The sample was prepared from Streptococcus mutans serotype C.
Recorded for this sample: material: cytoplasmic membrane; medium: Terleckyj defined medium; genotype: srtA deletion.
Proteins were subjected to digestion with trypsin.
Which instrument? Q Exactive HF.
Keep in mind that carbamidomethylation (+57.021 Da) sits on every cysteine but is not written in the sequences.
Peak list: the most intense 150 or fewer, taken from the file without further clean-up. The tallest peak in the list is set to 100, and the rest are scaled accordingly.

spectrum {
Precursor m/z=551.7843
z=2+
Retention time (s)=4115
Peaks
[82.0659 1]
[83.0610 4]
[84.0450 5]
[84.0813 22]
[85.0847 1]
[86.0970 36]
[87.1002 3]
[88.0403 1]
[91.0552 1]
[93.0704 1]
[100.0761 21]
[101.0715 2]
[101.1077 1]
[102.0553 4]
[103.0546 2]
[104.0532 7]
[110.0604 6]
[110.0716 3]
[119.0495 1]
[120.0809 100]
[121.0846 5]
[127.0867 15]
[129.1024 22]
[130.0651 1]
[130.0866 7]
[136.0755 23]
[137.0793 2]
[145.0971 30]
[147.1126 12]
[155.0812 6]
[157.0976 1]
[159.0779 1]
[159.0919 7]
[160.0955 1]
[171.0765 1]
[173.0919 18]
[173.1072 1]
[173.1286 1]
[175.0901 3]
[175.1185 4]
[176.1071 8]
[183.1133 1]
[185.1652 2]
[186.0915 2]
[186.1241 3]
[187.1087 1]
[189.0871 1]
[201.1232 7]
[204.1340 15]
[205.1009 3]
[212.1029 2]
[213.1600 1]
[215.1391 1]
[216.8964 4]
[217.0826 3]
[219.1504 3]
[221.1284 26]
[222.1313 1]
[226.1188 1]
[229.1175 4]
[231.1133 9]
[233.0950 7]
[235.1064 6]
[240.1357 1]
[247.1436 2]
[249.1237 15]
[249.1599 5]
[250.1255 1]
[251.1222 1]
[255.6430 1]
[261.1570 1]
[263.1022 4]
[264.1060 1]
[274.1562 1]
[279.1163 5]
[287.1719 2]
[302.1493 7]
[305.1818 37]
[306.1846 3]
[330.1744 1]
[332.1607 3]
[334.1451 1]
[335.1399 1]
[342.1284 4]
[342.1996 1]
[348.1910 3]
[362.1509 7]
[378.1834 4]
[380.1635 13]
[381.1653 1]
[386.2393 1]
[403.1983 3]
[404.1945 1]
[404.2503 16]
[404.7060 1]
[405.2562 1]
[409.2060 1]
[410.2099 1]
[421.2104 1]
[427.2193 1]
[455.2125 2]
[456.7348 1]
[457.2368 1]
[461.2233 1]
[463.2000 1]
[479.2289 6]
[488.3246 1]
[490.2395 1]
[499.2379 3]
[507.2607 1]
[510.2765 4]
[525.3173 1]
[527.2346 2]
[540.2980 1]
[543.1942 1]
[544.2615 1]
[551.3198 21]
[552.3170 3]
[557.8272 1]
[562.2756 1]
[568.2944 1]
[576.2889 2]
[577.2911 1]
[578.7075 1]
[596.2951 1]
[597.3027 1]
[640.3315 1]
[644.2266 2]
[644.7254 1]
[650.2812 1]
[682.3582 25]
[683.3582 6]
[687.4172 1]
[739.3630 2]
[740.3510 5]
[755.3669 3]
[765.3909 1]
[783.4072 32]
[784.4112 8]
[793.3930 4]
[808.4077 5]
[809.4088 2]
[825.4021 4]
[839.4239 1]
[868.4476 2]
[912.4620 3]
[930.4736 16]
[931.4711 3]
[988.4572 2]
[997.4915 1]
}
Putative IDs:
1. ATFTMFVTGK, 99%
Mods: none; Monoisotopic mass: 1101.5529 Da; Mass error: +1.1 ppm; From protein: PaaI family thioesterase (IGS65_004140, A0AAX1K4K6); Species: Streptococcus mutans; Stretches of unproven order: A1-T2, M5-F6
Interpreted peaks: K-NH3 immonium 84.0813; K-NH3 immonium 13C 85.0847; K immonium 101.1077; M immonium 104.0532; F immonium 120.0809; F immonium 13C 121.0846; y1-H2O 129.1024; y1-NH3 130.0866; a2 145.0971; y1 147.1126; b2-H2O 155.0812; int TG 159.0779; b2 173.0919; int VT-CO 173.1286; int VT-H2O 183.1133; y2-H2O 186.1241; y2-NH3 187.1087; int VT 201.1232; y2 204.1340; int TM-CO 205.1009; int FV-CO 219.1504; int TF-CO 221.1284; int TF-CO 13C 222.1313; int TF-H2O 231.1133; int TM 233.0950; int FV 247.1436; int TF 249.1237; int TF 13C 250.1255; int MF-CO 251.1222; int MF 279.1163; y3-H2O 287.1719; b3-H2O 302.1493; y3 305.1818; y3 13C 306.1846; int FVT 348.1910; int FTM-H2O 362.1509; int MFV 378.1834; int FTM 380.1635; int FTM 13C 381.1653; y4-H2O 386.2393; b4-H2O 403.1983; y4 404.2503; y4 13C 405.2562; b4 421.2104; y8-H2O(2+) 456.7348; y8-H2O(2+) 13C 457.2368; int TMFV 479.2289; y9-H2O(2+) 507.2607; int FTMF 527.2346; y6 682.3582; y6 13C 683.3582; y7-H2O 765.3909; y7 783.4072; y7 13C 784.4112; y8-H2O 912.4620; y8 930.4736; y8 13C 931.4711